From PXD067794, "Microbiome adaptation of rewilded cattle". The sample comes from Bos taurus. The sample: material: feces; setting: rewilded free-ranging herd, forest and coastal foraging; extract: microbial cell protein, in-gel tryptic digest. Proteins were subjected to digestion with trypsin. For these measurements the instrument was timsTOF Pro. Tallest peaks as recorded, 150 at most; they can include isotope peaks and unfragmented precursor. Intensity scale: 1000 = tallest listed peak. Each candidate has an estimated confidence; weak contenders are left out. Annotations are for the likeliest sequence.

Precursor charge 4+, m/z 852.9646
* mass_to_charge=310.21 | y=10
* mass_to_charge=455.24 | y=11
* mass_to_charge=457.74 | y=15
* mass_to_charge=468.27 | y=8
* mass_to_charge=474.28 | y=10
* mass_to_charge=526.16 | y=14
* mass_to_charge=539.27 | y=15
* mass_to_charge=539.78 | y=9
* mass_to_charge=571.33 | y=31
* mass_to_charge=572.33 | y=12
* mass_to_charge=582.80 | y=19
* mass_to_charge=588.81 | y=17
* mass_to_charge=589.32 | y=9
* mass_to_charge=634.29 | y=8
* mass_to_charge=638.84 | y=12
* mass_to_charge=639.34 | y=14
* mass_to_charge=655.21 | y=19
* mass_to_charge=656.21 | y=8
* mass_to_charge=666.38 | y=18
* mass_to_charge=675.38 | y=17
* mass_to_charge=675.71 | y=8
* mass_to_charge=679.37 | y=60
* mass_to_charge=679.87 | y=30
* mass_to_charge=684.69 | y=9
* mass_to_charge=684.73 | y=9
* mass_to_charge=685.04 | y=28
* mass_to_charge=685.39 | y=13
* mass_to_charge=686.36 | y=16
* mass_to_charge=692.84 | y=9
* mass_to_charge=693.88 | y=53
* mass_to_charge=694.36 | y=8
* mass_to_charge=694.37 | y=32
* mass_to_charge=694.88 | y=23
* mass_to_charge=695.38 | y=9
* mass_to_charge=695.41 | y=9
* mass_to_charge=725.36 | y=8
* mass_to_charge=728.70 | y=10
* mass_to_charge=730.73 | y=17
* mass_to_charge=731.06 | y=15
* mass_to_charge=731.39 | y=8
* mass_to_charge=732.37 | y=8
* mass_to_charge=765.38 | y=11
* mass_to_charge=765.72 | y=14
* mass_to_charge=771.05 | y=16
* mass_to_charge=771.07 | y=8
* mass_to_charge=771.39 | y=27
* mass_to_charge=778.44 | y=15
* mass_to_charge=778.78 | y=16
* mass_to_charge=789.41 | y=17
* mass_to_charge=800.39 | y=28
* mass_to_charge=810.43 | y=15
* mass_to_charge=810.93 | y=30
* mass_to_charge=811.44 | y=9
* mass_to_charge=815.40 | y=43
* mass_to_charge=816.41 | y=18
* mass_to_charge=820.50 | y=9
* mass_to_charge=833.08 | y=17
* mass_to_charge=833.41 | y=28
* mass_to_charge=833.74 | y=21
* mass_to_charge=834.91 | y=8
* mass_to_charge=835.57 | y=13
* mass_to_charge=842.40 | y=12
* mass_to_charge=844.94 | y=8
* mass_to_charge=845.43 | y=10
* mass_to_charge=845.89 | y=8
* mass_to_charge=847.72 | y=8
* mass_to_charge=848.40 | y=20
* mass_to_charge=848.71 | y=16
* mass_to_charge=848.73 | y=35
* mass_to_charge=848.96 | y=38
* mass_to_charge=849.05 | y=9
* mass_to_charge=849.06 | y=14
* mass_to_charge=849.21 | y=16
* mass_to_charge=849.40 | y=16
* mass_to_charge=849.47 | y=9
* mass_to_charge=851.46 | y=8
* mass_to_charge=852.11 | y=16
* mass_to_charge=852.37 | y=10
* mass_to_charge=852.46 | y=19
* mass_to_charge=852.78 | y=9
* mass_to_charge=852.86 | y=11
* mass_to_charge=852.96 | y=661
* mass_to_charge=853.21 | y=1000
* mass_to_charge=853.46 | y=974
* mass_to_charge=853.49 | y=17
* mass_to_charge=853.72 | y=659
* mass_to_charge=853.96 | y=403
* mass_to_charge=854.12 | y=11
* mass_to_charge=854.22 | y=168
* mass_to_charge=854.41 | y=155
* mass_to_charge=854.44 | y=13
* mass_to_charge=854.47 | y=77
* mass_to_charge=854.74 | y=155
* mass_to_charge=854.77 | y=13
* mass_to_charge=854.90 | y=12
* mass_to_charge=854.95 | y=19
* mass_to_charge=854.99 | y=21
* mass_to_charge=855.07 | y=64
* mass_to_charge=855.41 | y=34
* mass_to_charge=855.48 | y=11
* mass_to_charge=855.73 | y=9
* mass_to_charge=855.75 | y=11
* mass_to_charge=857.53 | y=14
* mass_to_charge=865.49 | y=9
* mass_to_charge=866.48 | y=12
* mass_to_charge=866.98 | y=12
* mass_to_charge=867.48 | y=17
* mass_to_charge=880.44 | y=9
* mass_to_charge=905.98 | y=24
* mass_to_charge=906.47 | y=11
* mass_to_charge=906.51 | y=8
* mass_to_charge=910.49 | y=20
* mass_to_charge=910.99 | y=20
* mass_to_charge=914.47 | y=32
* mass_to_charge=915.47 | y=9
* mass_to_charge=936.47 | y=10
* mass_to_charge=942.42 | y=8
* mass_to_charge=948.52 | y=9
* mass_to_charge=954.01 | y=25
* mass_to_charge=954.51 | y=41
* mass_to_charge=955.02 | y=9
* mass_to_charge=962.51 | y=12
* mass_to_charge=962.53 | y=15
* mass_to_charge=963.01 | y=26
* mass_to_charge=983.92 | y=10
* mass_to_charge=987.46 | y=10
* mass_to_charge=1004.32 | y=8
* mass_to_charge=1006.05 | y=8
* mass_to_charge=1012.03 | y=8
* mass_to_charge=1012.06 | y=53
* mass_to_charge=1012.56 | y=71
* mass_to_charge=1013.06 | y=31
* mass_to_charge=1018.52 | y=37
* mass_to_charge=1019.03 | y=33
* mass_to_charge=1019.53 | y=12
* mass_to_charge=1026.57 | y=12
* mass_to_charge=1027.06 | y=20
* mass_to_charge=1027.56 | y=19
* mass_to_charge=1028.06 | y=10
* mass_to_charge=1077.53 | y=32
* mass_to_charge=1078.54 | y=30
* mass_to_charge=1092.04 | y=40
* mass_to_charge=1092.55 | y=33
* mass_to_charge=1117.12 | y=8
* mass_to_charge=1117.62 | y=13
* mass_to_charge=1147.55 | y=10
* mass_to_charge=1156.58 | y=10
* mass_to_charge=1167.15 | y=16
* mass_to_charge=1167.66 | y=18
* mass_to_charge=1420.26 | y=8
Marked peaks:
y4	474.28
y5	571.33
y6	686.36
y7	815.40
y8	914.47
y8++	457.74
y9	1077.53
y9++	539.27
y10++	588.81
y12++	693.88
y18++	1026.57
b7	857.53
b11++	679.37
b15++	905.98
b16++	962.53
b17++	1012.06
b19++	1117.12
b22+++	865.49
b16-NH3++	954.01
prec-NH3++++	848.71
prec++++	852.96
int PLNELV	666.38
y5 isotope	572.33
b11++ isotope	679.87
y12++ isotope	694.37
y12++ 2nd isotope	694.88
y12++ 3rd isotope	695.38
prec-NH3++++ isotope	848.96
prec-NH3++++ 2nd isotope	849.21
prec++++ isotope	853.21
prec++++ 2nd isotope	853.46
prec++++ 3rd isotope	853.72
y8 isotope	915.47
b16-NH3++ isotope	954.51
b17++ isotope	1012.56
b17++ 2nd isotope	1013.06
y18++ isotope	1027.06
y18++ 2nd isotope	1027.56
y18++ 3rd isotope	1028.06
y9 isotope	1078.54
b19++ isotope	1117.62
Proposed sequence: FRIVLLDESFHPLNELVPLVYVEDPKGNR
Est. probability: 0.90
Monoisotopic mass: 3407.8242 Da
Matched intensity: 63%
Source protein: Alpha-2-macroglobulin (A2M, Q7SIH1)